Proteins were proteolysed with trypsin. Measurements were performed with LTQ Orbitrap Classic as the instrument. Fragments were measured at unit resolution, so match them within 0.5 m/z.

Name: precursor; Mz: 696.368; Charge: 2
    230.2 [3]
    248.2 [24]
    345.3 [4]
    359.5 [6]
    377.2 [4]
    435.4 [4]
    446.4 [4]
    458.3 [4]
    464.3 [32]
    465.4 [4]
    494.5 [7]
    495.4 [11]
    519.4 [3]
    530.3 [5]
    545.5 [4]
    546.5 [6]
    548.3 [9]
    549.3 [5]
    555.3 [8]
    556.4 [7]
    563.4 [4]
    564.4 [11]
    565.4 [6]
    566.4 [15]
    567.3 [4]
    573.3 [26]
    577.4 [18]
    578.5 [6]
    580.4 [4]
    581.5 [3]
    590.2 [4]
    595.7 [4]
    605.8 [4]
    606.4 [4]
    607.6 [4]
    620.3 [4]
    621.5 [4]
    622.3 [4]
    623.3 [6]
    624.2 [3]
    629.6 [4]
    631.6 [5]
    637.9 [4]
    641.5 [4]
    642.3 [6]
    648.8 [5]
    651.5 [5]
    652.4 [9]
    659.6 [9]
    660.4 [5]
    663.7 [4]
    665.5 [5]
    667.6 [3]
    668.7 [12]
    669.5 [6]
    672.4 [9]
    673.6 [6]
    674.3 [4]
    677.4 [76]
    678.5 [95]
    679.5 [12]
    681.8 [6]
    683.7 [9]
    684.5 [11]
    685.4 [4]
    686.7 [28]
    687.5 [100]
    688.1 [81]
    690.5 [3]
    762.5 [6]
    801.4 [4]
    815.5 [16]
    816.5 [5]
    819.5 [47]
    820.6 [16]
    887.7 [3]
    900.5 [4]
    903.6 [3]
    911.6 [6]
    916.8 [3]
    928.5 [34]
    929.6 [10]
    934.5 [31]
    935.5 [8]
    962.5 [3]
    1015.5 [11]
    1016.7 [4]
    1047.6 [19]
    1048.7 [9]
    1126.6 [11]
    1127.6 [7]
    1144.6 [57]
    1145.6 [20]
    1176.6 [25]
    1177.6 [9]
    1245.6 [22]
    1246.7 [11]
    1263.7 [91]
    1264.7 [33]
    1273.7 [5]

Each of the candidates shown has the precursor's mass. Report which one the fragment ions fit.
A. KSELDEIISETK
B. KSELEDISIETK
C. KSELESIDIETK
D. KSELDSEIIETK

KSELDEIISETK, candidate A. The b and y ions that match come to 19 for A, 15 for B, 15 for C and 15 for D.

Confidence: 99%
Annotation:
y2-18	230.2
y2	248.2
b3	345.3
y3	377.2
b4	458.3
y4	464.3
y4 isotope	465.4
b5-18	555.3
b5	573.3
y5	577.4
y5 isotope	578.5
y6-18	672.4
parent-18(2+)	687.5
y7-18	801.4
b7	815.5
b7 isotope	816.5
y7	819.5
y7 isotope	820.6
a8	900.5
b8	928.5
b8 isotope	929.6
y8	934.5
y8 isotope	935.5
b9	1015.5
b9 isotope	1016.7
y9	1047.6
y9 isotope	1048.7
b10-18	1126.6
b10	1144.6
b10 isotope	1145.6
y10	1176.6
y10 isotope	1177.6
b11	1245.6
y11	1263.7
y11 isotope	1264.7